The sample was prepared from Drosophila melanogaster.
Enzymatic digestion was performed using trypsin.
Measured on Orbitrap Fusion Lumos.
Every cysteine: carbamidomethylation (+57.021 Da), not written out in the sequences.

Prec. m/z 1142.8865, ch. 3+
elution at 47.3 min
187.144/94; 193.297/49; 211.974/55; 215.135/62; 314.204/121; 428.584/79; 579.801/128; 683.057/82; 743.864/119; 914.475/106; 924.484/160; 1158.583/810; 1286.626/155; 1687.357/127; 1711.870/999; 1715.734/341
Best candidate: TIVVDNTSFEHVEEDPQTVQPHAVEYVTSR (weak)
Observed mass: 3425.638 Da
Identified fragments: 187.144 a2, 215.135 b2, 314.204 b3, 579.801 y10^2+, 924.484 y8, 1158.583 y10, 1286.626 y11, 1711.870 y15, 1715.734 b15